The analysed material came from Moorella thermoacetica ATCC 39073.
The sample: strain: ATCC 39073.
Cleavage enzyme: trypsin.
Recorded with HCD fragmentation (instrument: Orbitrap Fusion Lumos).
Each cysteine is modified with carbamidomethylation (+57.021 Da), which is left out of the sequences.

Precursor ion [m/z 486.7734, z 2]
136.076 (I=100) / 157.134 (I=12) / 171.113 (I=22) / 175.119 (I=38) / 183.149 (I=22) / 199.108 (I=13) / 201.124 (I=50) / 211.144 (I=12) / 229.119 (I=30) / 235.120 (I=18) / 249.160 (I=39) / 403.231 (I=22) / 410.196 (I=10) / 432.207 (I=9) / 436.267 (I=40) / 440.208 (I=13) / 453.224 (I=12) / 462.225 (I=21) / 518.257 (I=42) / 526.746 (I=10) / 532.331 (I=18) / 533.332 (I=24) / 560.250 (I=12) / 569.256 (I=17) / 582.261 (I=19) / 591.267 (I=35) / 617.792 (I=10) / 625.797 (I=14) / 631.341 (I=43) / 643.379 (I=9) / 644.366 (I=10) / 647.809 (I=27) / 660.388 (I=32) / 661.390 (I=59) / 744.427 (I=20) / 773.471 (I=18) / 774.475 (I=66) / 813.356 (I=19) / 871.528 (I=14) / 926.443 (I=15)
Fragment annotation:
175.119  y1
201.124  a2
229.119  b2
403.231  y3
518.257  y4
631.341  y5
744.427  y6
Likeliest peptide: DLLLDIDR
Match confidence: 99%
Runners-up: none
Molecular formula: C42H73N11O15 | Monoisotopic mass: 971.5288 Da | Precursor error: +3.6 ppm | Intensity explained: 24% | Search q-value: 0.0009 | Order not shown by the fragments: D1-L2, I6-D7